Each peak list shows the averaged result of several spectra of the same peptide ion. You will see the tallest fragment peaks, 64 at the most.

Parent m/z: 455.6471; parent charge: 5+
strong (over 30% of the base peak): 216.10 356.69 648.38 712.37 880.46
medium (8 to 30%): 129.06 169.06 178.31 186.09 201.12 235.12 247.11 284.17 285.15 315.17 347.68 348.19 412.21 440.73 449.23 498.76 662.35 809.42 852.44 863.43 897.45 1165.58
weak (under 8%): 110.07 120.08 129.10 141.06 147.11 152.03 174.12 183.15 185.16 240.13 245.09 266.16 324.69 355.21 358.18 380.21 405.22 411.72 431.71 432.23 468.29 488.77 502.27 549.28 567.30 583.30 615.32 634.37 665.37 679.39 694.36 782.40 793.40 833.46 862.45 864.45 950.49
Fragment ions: {"y1": 147.11, "y2": 284.17, "y3": 355.21, "y4": 468.29, "y5": 615.32, "y6": 712.37, "y6++": 356.69, "y8": 897.45, "y8++": 449.23, "y9++": 498.76, "b2": 216.10, "b3": 315.17, "b4": 412.21, "b5": 549.28, "b6": 662.35, "b7": 809.42, "b7++": 405.22, "b8": 880.46, "b8++": 440.73, "b11": 1165.58, "b11++": 583.30, "y1-H2O": 129.10, "y2-H2O": 266.16, "y6-CH4SO": 648.38, "y6-CH4SO++": 324.69, "y8-CH4SO": 833.46, "b8-H2O": 862.45, "b8-NH3": 863.43, "b8-NH3++": 432.23, "b9-NH3++": 488.77, "a6": 634.37, "internal-GQ": 186.09, "internal-PH": 235.12, "internal-PM[Oxidation]": 245.09, "internal-VGQ": 285.15, "internal-PHI": 348.19, "internal-PM[Oxidation]L": 358.18, "internal-PHIFAI": 679.39, "immonium H": 110.07, "immonium F": 120.08}
Best match: TNVPHIFAIGDIVGQPM[Oxidation]LAHK
Probability: 99%
Other possibilities: none close
Mods: oxidation on M17; Elemental formula: C103H164N28O28S; Calculated monoisotopic mass: 2273.1991 Da; Explained intensity: 74%; Backbone bonds with an ion: 16 of 20; Taxon: Escherichia coli

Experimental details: Species of origin: Escherichia coli. Precursors were fragmented using HCD.